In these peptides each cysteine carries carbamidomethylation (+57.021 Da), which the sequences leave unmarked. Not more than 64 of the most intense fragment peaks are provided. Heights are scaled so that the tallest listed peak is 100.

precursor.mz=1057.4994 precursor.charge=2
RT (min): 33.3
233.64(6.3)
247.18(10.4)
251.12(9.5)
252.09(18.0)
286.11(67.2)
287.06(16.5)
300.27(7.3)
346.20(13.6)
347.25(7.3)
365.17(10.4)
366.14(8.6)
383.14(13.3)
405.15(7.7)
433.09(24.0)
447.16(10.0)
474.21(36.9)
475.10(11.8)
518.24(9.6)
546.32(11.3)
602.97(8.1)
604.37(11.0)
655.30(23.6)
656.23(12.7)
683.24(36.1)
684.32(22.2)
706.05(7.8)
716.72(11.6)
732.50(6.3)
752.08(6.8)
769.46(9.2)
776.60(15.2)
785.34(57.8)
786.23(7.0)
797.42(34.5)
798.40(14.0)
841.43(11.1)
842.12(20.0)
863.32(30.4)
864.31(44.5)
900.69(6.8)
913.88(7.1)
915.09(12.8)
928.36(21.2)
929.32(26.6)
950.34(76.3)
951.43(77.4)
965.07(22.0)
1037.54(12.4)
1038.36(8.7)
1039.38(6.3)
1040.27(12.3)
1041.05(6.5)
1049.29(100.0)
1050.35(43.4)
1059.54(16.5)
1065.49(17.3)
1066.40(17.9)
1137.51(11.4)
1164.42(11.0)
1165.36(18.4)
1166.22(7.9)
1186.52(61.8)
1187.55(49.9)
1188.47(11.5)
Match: GEVFLHNMHVSPYEQGNR (0.99)
Modifications: none; Elemental formula: C92H136N28O28S; Monoisotopic mass: 2112.9800 Da; Mass error: +2.0 ppm; Organism: Bacillus subtilis; Order not fixed by the main ion series: G1-V3, P12-E14, G16-R18
Peak assignments:
* 346.20 = y3
* 474.21 = y4
* 863.32 = y7
* 950.34 = y8
* 1049.29 = y9
* 1186.52 = y10
* 785.34 = y13++
* 841.43 = y14++
* 915.09 = y15++
* 286.11 = b3
* 433.09 = b4
* 546.32 = b5
* 683.24 = b6
* 797.42 = b7
* 928.36 = b8
* 1065.49 = b9
* 1164.42 = b10
* 405.15 = a4
* 518.24 = a5
* 655.30 = a6
* 475.10 = y4 M+1
* 798.40 = b7 M+1
* 1050.35 = y9 M+1
* 1187.55 = y10 M+1

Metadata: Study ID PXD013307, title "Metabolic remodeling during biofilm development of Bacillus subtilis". Taxonomy: Bacillus subtilis subsp. subtilis NCIB 3610 = ATCC 6051 = DSM 10. Recorded for this sample: strain: NCIB 3610; material: pellicle biofilm cells; time: 32 h. Proteolysis: trypsin. Fragmentation used: HCD. Fragment masses are of low resolution, good to about 0.5 m/z.